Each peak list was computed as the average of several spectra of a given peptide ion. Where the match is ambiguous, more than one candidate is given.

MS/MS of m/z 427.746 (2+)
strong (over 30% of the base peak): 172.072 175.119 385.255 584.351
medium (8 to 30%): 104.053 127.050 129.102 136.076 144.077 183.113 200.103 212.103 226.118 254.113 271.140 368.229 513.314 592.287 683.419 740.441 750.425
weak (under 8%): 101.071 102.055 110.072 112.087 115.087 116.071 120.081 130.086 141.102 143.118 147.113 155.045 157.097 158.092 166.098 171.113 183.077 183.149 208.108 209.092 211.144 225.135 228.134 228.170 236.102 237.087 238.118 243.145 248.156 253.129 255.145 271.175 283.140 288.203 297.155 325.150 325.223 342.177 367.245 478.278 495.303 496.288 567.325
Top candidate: NGVAQPLR
Chance of being right: 0.99
Competing matches: n/a
Theoretical neutral mass: 853.4770 Da
Explained intensity: 74%
Source protein: Maltodextrin phosphorylase (malP, P00490)
Position in protein: 212-219
Organism: Escherichia coli
Order not fixed by the main ion series: none
Annotation:
175.119,y1
288.203,y2
385.255,y3
513.314,y4
584.351,y5
683.419,y6
740.441,y7
172.072,b2
271.140,b3
342.177,b4
158.092,y1-NH3
271.175,y2-NH3
367.245,y3-H2O
368.229,y3-NH3
495.303,y4-H2O
496.288,y4-NH3
567.325,y5-NH3
155.045,b2-NH3
253.129,b3-H2O
254.113,b3-NH3
325.150,b4-NH3
144.077,a2
243.145,a3
129.102,int GV-CO
143.118,int VA-CO
157.097,int GV
171.113,int VA
183.149,int PL-CO
200.103,int AQ
211.144,int PL
226.118,int QP
228.134,int GVA
297.155,int AQP
101.071,imm(Q)
112.087,imm(R-NH3)

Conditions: Taxonomy: Escherichia coli. Fragmentation = HCD.